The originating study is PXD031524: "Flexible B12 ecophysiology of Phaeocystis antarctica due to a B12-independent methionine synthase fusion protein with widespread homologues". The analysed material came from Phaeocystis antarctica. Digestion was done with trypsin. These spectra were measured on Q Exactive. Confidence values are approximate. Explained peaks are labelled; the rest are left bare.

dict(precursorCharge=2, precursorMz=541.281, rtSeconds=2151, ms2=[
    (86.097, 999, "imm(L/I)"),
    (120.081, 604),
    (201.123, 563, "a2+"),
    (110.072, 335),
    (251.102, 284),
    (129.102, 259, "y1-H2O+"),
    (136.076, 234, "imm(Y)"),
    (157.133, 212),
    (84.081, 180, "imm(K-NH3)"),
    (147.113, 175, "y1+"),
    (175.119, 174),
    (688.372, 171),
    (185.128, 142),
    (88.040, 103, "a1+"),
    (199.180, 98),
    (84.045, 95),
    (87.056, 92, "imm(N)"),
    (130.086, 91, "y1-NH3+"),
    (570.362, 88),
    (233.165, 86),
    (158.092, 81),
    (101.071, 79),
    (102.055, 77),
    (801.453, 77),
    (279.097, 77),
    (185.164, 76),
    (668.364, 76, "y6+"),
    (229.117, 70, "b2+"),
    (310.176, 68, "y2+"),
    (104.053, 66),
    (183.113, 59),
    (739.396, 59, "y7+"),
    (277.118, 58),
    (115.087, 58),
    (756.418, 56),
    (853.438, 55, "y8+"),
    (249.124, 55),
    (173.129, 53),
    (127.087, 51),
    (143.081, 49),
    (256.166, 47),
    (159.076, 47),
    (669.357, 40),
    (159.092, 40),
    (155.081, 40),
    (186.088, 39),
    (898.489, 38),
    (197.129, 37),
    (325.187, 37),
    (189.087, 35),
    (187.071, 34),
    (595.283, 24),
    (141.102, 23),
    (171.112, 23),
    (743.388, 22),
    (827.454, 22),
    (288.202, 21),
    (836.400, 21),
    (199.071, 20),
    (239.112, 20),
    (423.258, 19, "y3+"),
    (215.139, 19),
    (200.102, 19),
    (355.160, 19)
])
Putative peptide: DLNAGTSLYK
Match confidence: almost certain
Mods: none
Formula: C47H76N12O17
Calculated mass: 1080.5451 Da
Share of listed intensity explained: 44%
Backbone bonds with an ion: 6 of 9
Protein's organism: Phaeocystis antarctica